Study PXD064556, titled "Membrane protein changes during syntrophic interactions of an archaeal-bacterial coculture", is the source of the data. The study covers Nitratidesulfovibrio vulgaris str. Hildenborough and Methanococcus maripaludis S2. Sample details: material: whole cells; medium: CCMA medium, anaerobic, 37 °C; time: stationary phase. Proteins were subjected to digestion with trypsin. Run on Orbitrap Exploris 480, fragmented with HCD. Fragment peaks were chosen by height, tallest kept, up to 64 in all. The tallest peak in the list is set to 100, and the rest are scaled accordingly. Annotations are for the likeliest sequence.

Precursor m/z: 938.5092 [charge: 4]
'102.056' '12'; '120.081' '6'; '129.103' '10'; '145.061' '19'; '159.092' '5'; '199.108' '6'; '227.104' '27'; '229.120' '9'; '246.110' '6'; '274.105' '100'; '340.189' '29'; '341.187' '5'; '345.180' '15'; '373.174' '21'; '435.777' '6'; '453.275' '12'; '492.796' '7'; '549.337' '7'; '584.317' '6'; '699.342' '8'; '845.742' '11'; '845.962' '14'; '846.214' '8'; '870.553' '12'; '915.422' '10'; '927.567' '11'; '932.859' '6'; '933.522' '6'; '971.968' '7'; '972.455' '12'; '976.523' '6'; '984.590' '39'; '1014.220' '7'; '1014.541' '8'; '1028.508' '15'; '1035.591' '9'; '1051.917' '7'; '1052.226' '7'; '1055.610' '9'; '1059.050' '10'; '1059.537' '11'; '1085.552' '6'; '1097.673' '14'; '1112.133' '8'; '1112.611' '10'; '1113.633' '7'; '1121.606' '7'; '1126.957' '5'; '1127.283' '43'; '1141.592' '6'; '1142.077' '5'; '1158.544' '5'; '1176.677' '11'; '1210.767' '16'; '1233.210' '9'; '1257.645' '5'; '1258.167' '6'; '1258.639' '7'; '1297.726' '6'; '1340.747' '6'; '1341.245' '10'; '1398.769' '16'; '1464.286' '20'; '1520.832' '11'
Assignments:
- 870.55: y8+
- 435.78: y8++
- 927.57: y9+
- 984.59: y10+
- 492.80: y10++
- 1097.67: y11+
- 549.34: y11++
- 1210.77: y12+
- 1340.75: y25++
- 1126.96: y31+++
- 145.06: b2+
- 274.11: b3+
- 373.17: b4+
- 1158.54: b11+
- 129.10: y1-H2O+
- 246.11: a3+
- 345.18: a4+
- 340.19: internal PEI
- 453.28: internal PEII
- 584.32: internal PEIIM
- 699.34: internal PEIIMD
- 102.06: E immonium
- 1341.25: y25++ isotope
First choice: SGEVPEIIMDSEIELDEADKNLILIGGPVANKLTK 45% or SGEVPEILMDSEIELDEADKNLILIGGPVANKLTK 45%
Observed mass: 3750.008 Da